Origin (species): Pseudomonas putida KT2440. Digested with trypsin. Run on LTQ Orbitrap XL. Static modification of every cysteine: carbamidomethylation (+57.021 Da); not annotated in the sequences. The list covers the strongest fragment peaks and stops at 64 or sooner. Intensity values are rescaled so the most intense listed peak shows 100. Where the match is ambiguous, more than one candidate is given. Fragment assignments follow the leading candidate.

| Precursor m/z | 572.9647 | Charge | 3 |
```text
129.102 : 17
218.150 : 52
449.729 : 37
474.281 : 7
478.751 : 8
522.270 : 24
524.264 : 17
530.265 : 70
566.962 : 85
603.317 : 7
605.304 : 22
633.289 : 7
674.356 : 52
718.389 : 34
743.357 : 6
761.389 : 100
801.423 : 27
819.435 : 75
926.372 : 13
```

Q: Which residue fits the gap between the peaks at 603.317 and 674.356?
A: Difference 71.039, in line with alanine (A) (residue mass 71.037).

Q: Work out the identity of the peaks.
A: y4 = 474.281, y5 = 603.317, y6 = 674.356, y7 = 761.389, y8^2+ = 449.729, b5 = 605.304, b6 = 718.389, b7 = 819.435, b8^2+ = 478.751, b9^2+ = 522.270, y1-H2O = 129.102, b7-H2O = 801.423, p-H2O^3+ = 566.962

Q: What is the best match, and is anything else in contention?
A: RVDSFLTHSAEGNRK
Certainty: 0.99

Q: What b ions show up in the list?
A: b5, b6, b7, b8 and b9.

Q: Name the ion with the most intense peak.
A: The signal at m/z 761.389 is annotated y7: the last 7 residues (SAEGNRK), charge 1+.

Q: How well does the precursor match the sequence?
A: With a calculated m/z of 572.9641, the error comes to +1.1 ppm.